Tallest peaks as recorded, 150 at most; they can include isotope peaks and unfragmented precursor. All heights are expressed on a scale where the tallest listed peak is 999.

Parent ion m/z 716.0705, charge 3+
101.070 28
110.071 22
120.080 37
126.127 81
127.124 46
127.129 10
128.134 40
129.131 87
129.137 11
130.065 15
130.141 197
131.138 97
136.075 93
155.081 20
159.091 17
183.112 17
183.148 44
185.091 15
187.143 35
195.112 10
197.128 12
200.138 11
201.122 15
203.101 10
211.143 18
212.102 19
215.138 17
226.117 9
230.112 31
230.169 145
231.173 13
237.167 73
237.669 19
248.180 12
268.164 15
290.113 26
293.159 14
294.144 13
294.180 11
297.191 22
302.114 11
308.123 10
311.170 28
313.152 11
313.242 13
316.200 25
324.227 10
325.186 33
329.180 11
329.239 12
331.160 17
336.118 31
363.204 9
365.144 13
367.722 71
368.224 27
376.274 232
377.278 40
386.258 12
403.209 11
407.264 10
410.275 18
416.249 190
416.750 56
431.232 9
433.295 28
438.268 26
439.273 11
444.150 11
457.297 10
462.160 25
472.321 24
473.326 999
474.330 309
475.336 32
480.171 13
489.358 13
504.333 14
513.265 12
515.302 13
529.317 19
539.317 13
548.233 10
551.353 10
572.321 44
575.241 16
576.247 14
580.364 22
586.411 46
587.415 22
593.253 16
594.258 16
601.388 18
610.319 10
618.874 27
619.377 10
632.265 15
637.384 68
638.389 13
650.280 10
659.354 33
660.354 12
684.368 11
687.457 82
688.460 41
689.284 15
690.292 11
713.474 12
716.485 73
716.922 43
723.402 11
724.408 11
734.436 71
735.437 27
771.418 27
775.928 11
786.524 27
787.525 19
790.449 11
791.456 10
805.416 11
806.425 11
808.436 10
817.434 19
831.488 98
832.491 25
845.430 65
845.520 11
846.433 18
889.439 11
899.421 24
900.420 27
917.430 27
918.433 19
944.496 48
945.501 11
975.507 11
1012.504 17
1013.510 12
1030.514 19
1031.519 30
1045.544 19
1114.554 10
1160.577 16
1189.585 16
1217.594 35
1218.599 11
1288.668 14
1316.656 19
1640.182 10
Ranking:
- GSYGDLGGPIITTQVTIPK[TMT6plex] | 0.99
Elemental formula: C94[13C]4H161N22[15N]O30
Error: +0.6 ppm
Bond coverage: 12 of 18
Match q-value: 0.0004
From protein: Heterogeneous nuclear ribonucleoprotein K (HNRNPK, A0ABI7WK84)
Residues: 378-396
Protein's organism: Felis catus
Neutral mass: 2145.190 Da
Order not fixed by the main ion series: G1-Y3, G8-I10, T12-Q14
Assigned peaks:
- 376.274: y1
- 473.326: y2
- 237.167: y2^2+
- 586.411: y3
- 687.457: y4
- 786.524: y5
- 308.123: b3
- 365.144: b4
- 480.171: b5
- 593.253: b6
- 650.280: b7
- 917.430: b10
- 1030.514: b11
- 290.113: b3-H2O
- 462.160: b5-H2O
- 575.241: b6-H2O
- 632.265: b7-H2O
- 689.284: b8-H2O
- 899.421: b10-H2O
- 1012.504: b11-H2O
- 889.439: a10
- 155.081: internal GP
- 183.112: internal VT-H2O
- 183.148: internal PI-CO
- 185.091: internal TT-H2O
- 187.143: internal IT-CO
- 197.128: internal IT-H2O
- 201.122: internal VT
- 203.101: internal TT
- 211.143: internal PI
- 212.102: internal GGP
- 215.138: internal IT
- 230.112: internal TQ
- 268.164: internal GPI
- 311.170: internal TQV-H2O
- 313.152: internal TTQ-H2O
- 324.227: internal PII
- 325.186: internal LGGP
- 329.180: internal TQV
- 331.160: internal TTQ
- 336.118: internal YGD
- 101.070: imm(Q)
- 136.075: imm(Y)
- 230.169: intact tag
- 126.127: reporter ion
- 127.124: reporter ion
- 127.129: reporter ion
- 128.134: reporter ion
- 129.131: reporter ion
- 129.137: reporter ion
- 130.141: reporter ion
- 131.138: reporter ion
- 231.173: intact tag 13C
- 237.669: y2^2+ 13C
- 377.278: y1 13C
- 474.330: y2 13C
- 475.336: y2 13C2
- 587.415: y3 13C
- 688.460: y4 13C
- 690.292: b8-H2O 13C
- 787.525: y5 13C
- 900.420: b10-H2O 13C
- 918.433: b10 13C
- 1013.510: b11-H2O 13C

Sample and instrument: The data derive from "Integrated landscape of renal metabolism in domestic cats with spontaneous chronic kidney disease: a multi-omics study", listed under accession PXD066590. Species: Felis catus. The sample: material: kidney cortex. Digestion enzyme: trypsin. Run on Orbitrap Fusion Lumos.